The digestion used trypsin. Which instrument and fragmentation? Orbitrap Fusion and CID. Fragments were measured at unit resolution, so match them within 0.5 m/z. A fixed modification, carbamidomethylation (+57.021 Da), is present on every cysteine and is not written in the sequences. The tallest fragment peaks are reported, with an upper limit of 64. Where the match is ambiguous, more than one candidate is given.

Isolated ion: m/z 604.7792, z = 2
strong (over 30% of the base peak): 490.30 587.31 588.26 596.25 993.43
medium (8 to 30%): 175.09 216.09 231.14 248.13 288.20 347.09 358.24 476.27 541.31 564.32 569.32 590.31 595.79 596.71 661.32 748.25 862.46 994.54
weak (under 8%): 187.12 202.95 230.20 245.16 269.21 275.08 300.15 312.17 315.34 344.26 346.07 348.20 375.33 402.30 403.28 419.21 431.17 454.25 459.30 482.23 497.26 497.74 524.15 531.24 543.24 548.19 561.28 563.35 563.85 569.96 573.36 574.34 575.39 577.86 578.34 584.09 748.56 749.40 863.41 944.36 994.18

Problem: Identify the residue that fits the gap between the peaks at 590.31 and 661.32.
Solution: That is a gap of 71.01, so it matches alanine (A) (residue mass 71.04).

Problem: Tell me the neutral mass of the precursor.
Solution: The calculation (m/z − 1.00728) × 2 returns 1207.544 Da.

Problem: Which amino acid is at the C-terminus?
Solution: It is lysine (K).

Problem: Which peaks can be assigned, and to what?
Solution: 216.09 (b2), 230.20 (y2-H2O), 231.14 (y2-NH3), 248.13 (y2), 347.09 (b3), 459.30 (y4-NH3), 476.27 (y4), 497.26 (y9 2+), 531.24 (b5-NH3), 548.19 (b5), 573.36 (y5-NH3), 590.31 (y5), 595.79 (parent-H2O 2+), 661.32 (y6), 748.25 (y7), 862.46 (y8), 863.41 (y8 13C), 944.36 (b9-NH3), 993.43 (y9)

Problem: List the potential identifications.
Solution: TNMNSANEVTK - almost certain, 99%

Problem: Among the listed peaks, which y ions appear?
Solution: y2, y4, y5, y6, y7, y8 and y9.

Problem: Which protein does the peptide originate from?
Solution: Uncharacterized protein (AB1Y20_016282, A0AB34IFQ1), residues 48 to 58.

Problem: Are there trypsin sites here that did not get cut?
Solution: Zero.